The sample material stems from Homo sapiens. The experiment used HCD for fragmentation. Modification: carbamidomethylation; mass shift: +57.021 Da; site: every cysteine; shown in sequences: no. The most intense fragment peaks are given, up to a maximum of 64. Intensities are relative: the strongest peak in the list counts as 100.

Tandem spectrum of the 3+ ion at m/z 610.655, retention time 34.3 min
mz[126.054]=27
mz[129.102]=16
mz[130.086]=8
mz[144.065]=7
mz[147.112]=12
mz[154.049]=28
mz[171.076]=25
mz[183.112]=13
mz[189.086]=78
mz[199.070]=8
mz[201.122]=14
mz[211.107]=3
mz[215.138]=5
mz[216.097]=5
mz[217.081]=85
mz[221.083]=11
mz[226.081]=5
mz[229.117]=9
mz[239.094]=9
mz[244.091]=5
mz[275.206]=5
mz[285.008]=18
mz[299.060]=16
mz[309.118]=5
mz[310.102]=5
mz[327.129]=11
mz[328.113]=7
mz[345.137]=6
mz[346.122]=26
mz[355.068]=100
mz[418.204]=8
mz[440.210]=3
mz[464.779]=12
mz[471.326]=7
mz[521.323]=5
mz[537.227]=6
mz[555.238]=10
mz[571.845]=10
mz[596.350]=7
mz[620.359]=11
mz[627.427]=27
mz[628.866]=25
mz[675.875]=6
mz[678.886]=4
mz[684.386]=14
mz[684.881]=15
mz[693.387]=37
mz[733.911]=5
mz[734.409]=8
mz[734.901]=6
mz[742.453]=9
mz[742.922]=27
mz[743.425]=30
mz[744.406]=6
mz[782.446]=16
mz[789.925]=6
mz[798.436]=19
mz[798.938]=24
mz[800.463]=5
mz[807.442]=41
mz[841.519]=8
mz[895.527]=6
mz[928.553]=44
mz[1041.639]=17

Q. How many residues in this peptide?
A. Its length is 16 residues.

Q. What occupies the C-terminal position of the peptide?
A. Lysine, symbol K.

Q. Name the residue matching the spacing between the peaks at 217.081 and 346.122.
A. Subtraction gives 129.041, which matches the residue mass of glutamate (E) (129.043).

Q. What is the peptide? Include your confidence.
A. SEEVENTISVDRPVKK
Estimated confidence: firm

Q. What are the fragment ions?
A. 129.102 -> y1-H2O, 130.086 -> y1-NH3, 147.112 -> y1, 183.112 -> int(IS-H2O), 189.086 -> a2, 199.070 -> b2-H2O, 201.122 -> int(IS), 211.107 -> int(EV-H2O), 215.138 -> int(TI), 216.097 -> int(NT), 217.081 -> b2, 226.081 -> int(EN-H2O), 229.117 -> int(EV), 244.091 -> int(EN), 275.206 -> y2, 327.129 -> int(ENT-H2O), 328.113 -> b3-H2O, 345.137 -> int(ENT), 346.122 -> b3, 464.779 -> y8++, 471.326 -> y4, 521.323 -> y9++, 571.845 -> y10++, 620.359 -> y11-NH3++, 627.427 -> y5, 628.866 -> y11++, 684.386 -> y12-H2O++, 684.881 -> y12-NH3++, 693.387 -> y12++, 733.911 -> y13-H2O++, 734.409 -> y13-NH3++, 742.453 -> y6, 742.922 -> y13++, 743.425 -> y13++ isotope, 798.436 -> y14-H2O++, 798.938 -> y14-H2O++ isotope, 807.442 -> y14++, 841.519 -> y7, 928.553 -> y8, 1041.639 -> y9

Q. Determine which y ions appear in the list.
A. y1, y2, y4, y5, y6, y7, y8, y9, y10, y11, y12, y13 and y14.

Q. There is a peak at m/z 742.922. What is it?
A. Peak at m/z 742.922, assigned y13++: the last 13 residues (VENTISVDRPVKK), charge 2+.

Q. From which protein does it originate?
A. Calpain-3 (CAPN3, P20807), residues 581 to 596.